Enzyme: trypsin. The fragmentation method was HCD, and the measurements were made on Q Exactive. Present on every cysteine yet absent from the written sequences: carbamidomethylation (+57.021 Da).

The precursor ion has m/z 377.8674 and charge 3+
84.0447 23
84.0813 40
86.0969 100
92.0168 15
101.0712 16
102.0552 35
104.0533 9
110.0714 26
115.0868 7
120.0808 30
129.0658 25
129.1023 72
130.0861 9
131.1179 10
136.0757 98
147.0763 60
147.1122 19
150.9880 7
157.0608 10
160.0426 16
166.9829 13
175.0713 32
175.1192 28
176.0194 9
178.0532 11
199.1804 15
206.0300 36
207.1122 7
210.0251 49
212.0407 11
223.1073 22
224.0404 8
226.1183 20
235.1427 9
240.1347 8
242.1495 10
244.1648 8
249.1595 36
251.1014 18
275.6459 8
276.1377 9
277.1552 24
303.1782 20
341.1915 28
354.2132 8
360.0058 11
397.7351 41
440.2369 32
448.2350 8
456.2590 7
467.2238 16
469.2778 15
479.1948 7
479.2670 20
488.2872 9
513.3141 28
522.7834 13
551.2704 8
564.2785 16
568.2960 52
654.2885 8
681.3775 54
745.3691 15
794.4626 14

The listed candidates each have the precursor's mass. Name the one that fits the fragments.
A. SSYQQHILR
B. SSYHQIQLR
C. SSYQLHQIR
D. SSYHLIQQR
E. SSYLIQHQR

It's E: SSYLIQHQR. Per candidate, the matched b and y ions number 6 for A, 6 for B, 6 for C, 7 for D and 11 for E.

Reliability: confident, 99%
Ions assigned: 84.0447: imm Q-NH3, 86.0969: imm L/I, 101.0712: imm Q, 110.0714: imm H, 136.0757: imm Y, 147.0763: a2, 157.0608: b2-H2O, 175.0713: b2, 175.1192: y1, 223.1073: SY-CO internal, 242.1495: IQ internal, 249.1595: YL-CO internal, 251.1014: SY internal, 276.1377: y4-NH3 2+, 277.1552: YL internal, 303.1782: y2, 341.1915: y5 2+, 397.7351: y6 2+, 440.2369: y3, 479.2670: y7 2+, 522.7834: y8 2+, 551.2704: y4-NH3, 568.2960: y4, 681.3775: y5, 794.4626: y6